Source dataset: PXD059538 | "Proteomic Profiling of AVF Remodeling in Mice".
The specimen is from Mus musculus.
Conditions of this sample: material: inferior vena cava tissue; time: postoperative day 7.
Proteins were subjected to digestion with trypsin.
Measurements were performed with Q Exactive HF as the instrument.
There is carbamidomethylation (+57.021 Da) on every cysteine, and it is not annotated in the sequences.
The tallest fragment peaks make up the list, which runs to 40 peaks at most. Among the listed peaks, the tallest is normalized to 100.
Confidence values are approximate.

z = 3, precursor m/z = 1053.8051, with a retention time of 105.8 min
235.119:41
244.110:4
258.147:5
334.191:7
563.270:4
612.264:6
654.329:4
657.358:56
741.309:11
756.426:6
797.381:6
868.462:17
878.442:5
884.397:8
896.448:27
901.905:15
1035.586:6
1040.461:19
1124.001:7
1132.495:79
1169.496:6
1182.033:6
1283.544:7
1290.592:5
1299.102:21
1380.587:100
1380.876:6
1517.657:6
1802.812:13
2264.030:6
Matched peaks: 612.264 (y4), 741.309 (y5 +E), 1040.461 (y8 +GLE), 1169.496 (y9 +E), 1283.544 (y10 +N), 1380.587 (y11 +P), 1517.657 (y12 +H), 1802.812 (y15 +PST), 901.905 (y15²⁺), 2264.030 (y19), 1132.495 (y19²⁺), 1182.033 (y20²⁺ +V), 1299.102 (y22²⁺ +PH), 244.110 (b2 +WG), 563.270 (b5 +ATF), 797.381 (b7 +PH), 896.448 (b8 +V), 1124.001 (y19-NH3²⁺), 1290.592 (y22-NH3²⁺), 878.442 (b8-H2O), 235.119 (int PH), 334.191 (int PHV)
Top hit: WGATFPHVPNYSPSTHPNEGLEENYCR 0.90
Mods: only the fixed ones
Monoisotopic mass: 3158.3941 Da
Precursor mass error: -0.2 ppm
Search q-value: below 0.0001
Protein: Plasminogen (Plg, P20918)
Protein positions: 127-153
Organism: Mus musculus
Measured neutral mass: 3158.393 Da
Order not shown by the fragments: W1-G2, A3-F5, P6-H7, P9-S12, P13-T15, G20-E22, N24-R27